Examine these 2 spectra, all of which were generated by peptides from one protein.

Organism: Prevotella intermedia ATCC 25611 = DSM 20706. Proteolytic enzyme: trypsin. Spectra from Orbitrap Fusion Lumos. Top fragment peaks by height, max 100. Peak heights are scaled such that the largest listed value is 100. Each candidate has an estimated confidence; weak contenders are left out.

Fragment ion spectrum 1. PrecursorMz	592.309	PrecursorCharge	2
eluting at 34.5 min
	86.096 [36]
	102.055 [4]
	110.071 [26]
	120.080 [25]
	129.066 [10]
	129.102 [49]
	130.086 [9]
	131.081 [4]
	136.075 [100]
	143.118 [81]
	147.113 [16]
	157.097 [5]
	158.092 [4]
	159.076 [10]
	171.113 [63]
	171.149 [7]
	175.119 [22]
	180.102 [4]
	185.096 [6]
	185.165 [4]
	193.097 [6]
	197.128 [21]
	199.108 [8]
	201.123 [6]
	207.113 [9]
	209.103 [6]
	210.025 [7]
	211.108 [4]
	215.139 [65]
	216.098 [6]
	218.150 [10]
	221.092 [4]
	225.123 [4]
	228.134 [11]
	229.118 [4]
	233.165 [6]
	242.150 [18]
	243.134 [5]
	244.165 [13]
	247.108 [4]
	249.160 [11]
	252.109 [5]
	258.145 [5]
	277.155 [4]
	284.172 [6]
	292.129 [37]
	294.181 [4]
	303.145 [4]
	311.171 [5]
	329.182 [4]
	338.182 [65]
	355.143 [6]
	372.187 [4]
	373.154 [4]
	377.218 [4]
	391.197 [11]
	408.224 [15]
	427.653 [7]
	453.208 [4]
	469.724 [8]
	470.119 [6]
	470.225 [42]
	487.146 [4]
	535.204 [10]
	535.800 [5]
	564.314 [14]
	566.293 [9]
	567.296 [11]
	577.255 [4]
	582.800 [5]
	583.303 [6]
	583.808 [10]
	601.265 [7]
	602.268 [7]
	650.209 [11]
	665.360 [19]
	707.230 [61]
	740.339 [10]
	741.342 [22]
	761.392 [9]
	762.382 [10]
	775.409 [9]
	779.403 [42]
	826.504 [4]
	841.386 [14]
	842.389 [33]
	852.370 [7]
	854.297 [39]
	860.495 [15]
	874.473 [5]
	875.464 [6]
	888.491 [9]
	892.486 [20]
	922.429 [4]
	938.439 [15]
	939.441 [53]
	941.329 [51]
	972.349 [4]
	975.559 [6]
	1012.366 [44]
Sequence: AGYLNTGVW[Trp->Kynurenin]AK
Probability correct: 0.90
Ions assigned: imm Y at 136.08 | y1-H2O at 129.10 | y7 at 779.40 | b3 at 292.13 | imm L/I at 86.10 | y8 at 892.49 | y6 at 665.36 | y1 at 147.11 | y3 at 408.22 | y5 at 564.31 | y3-NH3 at 391.20 | y7-NH3 at 762.38 | y2 at 218.15 | b2 at 129.07 | y7-H2O at 761.39 | y1-NH3 at 130.09 | y8-NH3 at 875.46 | y2-NH3 at 201.12 | parent-H2O^2 at 583.30 | internal-LNT-H2O at 311.17 | y8-H2O at 874.47 | internal-TGV at 258.15 | internal-NTGV at 372.19 | internal-LNT at 329.18

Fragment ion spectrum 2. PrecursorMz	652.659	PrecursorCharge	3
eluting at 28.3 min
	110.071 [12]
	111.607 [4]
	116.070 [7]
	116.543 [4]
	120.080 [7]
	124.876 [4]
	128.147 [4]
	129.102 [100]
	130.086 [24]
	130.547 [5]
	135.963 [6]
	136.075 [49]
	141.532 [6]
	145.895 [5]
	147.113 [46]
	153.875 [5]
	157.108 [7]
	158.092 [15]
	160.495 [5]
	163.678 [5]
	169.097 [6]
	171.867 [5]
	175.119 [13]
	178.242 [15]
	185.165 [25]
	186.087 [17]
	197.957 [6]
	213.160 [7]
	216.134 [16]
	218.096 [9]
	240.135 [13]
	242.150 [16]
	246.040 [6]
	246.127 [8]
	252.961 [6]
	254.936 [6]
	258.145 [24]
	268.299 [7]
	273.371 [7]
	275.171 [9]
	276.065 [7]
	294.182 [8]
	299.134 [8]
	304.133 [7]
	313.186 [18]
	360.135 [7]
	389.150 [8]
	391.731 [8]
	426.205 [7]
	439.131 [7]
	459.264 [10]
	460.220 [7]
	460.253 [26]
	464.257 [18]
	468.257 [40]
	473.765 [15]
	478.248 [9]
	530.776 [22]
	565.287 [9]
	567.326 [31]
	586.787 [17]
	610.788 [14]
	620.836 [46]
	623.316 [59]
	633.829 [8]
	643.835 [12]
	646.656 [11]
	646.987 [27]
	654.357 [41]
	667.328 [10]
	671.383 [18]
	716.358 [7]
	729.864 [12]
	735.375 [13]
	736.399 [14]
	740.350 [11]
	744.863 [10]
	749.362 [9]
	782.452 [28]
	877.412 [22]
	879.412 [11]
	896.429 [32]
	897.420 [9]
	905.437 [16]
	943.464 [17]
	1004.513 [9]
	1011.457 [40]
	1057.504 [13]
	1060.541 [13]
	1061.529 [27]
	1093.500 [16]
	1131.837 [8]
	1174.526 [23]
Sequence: RPVDVSKYDC[Carbamidomethyl]IYGGAQK
Probability correct: 0.99
Ions assigned: y1-H2O at 129.10 | y6 at 623.32 | imm Y at 136.08 | y1 at 147.11 | b6 at 654.36 | y9 at 1011.46 | b4 at 468.26 | y8 at 896.43 | b5 at 567.33 | b7 at 782.45 | parent-NH3^3 at 646.99 | y5 at 460.25 | y1-NH3 at 130.09 | y2-NH3 at 258.15 | y10 at 1174.53 | b9^2 at 530.78 | b8-H2O^2 at 464.26 | internal-GGA at 186.09 | b16^2 at 905.44 | internal-SK at 216.13 | y7 at 736.40 | b10^2 at 610.79 | b9 at 1060.54 | parent-H2O^3 at 646.66 | y8-NH3 at 879.41 | b12-NH3^2 at 740.35 | y13^2 at 744.86 | b11^2 at 667.33 | y2 at 275.17 | b7^2 at 391.73 | internal-DC[Carbamidomethyl]I at 389.15 | internal-DC[Carbamidomethyl] at 276.07 | internal-YDC[Carbamidomethyl] at 439.13

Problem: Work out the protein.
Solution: Phosphoserine aminotransferase (serC, A0A2D3L5L3).

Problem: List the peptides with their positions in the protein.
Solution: AGYLNTGVWAK (91-101), RPVDVSKYDCIYGGAQK (174-190).

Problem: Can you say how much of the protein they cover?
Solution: covered=28; length=356 residues; coverage=8%